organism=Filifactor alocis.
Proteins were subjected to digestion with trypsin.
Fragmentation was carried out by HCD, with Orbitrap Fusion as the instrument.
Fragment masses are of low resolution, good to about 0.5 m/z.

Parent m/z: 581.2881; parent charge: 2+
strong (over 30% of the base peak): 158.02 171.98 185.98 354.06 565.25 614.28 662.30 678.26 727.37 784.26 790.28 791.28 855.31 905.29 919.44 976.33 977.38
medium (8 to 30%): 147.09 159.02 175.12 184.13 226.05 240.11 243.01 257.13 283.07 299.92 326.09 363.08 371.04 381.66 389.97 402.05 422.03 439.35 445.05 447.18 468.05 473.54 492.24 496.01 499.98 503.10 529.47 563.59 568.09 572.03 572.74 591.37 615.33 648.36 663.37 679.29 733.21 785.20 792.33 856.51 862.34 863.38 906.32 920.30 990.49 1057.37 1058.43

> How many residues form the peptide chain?
A total of 11 residues.

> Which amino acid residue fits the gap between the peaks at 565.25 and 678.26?
The difference is 113.01, which corresponds to leucine or isoleucine (L/I), residue mass 113.08.

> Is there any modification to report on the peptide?
Yes, specifically oxidation on M8.

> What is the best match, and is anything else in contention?
#1 NGAGAIIM[Oxidation]ENR (prob. 0.99)

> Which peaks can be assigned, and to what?
  791.28 y6
  678.26 y5
  919.44 y8
  855.31 b9-18
  158.02 y1-17
  171.98 b2
  354.06 b5-17
  565.25 y4
  243.01 b3
  792.33 y6+i
  679.29 y5+i
  920.30 y8+i
  990.49 y9
  862.34 y7
  283.07 b4-17
  175.12 y1
  371.04 b5
  299.92 b4
  226.05 b3-17

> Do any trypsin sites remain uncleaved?
No site was missed.

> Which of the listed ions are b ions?
b2, b3, b4 and b5.

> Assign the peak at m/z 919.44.
The ion at m/z 919.44 is y8, corresponding to the last 8 residues (GAIIMENR), charge 1+.

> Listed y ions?
y1, y4, y5, y6, y7, y8 and y9.